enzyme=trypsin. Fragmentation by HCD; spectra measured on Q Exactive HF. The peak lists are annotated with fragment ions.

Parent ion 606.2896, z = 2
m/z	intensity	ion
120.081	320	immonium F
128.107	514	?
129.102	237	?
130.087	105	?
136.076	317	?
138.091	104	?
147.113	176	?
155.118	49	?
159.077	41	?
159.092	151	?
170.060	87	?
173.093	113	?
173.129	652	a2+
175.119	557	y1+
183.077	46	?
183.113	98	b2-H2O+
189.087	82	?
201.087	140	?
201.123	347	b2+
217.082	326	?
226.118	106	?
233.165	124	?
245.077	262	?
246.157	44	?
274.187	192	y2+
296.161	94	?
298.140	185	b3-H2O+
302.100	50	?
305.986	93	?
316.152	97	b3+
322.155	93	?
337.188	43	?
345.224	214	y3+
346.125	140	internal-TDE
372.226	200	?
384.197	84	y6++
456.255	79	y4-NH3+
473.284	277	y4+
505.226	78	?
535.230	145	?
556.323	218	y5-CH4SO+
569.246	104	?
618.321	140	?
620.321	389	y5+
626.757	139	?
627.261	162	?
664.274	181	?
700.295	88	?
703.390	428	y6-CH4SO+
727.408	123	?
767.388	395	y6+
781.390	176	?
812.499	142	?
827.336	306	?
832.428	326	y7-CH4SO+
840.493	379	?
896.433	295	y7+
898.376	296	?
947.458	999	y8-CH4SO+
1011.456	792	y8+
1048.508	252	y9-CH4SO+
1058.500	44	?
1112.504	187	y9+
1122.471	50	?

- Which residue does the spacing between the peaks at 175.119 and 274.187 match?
  Gap 99.068: valine (V), residue mass 99.068.

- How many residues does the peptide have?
  10 residues long.

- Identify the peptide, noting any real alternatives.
  1. VTDEFM(ox)QAVR 99%

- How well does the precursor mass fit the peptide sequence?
  The calculated m/z comes out at 606.2899, for an error of -0.5 ppm.

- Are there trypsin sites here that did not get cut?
  Zero.

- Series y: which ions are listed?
  y1, y2, y3, y4, y5, y6, y7, y8 and y9.

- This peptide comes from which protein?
  Vitamin B12-dependent ribonucleotide reductase (CD630_12610, Q18BC3), residues 275 to 284.